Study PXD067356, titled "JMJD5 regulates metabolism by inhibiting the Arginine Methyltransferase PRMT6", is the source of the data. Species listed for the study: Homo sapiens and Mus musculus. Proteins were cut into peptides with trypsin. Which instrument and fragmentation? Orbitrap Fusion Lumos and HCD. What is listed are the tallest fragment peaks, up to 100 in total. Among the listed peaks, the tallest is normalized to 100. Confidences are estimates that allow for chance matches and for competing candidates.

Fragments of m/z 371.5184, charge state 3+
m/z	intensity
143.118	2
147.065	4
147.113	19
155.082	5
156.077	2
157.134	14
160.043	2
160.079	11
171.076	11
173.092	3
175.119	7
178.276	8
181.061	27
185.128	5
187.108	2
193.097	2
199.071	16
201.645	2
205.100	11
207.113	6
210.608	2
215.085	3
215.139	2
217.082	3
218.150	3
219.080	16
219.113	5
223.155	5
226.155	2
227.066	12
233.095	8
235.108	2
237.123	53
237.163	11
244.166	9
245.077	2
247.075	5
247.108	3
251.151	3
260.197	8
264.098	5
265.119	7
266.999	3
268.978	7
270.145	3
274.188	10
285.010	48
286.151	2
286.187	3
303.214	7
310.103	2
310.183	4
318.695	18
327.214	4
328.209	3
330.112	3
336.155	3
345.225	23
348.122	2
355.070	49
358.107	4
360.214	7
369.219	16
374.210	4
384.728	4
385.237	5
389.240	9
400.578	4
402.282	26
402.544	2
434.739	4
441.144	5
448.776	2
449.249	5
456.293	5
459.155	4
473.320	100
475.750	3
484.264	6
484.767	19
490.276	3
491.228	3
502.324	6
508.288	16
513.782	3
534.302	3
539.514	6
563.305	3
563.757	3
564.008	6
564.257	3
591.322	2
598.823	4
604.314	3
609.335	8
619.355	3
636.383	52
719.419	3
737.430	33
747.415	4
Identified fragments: y1 147.113, y3++ 201.645, a2 217.082, b2-H2O 227.066, y4++ 237.163, b2 245.077, y2-NH3 286.187, y2 303.214, y5-NH3++ 310.183, y5++ 318.695, internal AVR 327.214, internal TYA 336.155, a3 348.122, b3-H2O 358.107, y6-H2O++ 360.214, y6++ 369.219, y3 402.282, y7++ 434.739, y4-NH3 456.293, b4-H2O 459.155, y4 473.320, internal YAVR 490.276, y5-NH3 619.355, y5 636.383, y6-H2O 719.419, y6 737.430
Possible sequences:
  EDMTYAVRK, 99%
Modifications: none
Elemental formula: C47H77N13O16S
Calculated mass: 1111.5332 Da
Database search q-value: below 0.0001
Observed mass: 1111.533 Da
Residues the ladder does not order: E1-D2